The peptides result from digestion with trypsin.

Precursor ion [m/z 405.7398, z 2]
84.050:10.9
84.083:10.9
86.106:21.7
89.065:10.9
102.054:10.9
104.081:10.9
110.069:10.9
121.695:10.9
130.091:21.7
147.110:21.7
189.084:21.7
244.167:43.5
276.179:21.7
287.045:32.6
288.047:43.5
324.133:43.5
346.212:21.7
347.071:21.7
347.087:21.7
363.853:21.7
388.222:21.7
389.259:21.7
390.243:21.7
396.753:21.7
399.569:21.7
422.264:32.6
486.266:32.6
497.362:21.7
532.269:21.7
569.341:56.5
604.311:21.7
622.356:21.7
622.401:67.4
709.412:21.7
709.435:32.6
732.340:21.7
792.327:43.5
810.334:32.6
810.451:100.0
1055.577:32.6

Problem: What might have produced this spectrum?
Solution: TSSIFKK
Estimated confidence: 99%

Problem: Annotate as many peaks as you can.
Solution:
y1-NH3 130.091
y1 147.110
b2 189.084
y6-H2O^2 346.212
y3 422.264
y5 622.401
y6 709.435
prec 810.451

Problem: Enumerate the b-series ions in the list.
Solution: b2.

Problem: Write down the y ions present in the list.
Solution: y1, y3, y5 and y6.